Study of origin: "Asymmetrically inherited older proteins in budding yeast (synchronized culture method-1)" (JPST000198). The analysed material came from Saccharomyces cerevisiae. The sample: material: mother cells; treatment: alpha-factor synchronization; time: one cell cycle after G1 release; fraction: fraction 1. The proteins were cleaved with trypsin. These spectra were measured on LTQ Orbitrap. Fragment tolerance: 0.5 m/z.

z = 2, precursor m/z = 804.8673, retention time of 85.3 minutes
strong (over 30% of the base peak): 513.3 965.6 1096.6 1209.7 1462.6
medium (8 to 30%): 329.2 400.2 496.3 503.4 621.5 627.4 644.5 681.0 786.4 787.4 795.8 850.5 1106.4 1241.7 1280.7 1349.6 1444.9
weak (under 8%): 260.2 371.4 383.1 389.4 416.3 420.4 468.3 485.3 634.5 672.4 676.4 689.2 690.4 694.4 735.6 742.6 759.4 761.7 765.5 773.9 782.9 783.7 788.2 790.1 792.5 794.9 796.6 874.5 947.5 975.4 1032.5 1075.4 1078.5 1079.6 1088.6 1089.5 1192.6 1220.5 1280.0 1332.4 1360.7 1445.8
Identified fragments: 260.2 (y2), 389.4 (y3), 503.4 (y4), 634.5 (y5), 735.6 (y6), 850.5 (y7), 965.6 (y8), 1096.6 (y9), 1209.7 (y10), 1280.7 (y11), 690.4 (y12++), 329.2 (b3), 400.2 (b4), 513.3 (b5), 644.5 (b6), 759.4 (b7), 874.5 (b8), 975.4 (b9), 1106.4 (b10), 1220.5 (b11), 1349.6 (b12), 1462.6 (b13), 371.4 (y3-H2O), 496.3 (b5-NH3), 627.4 (b6-NH3), 1088.6 (b10-H2O), 795.8 (prec-H2O++)
Best candidate: DNVAIMDDTMNEIK
Certainty: 99%
PTMs: none; Elemental formula: C65H109N17O26S2; Theoretical neutral mass: 1607.7171 Da; Explained intensity: 70%; Bond coverage: 12 of 13; Protein: Uncharacterized protein YLR287C (YLR287C, Q05881); Species: Saccharomyces cerevisiae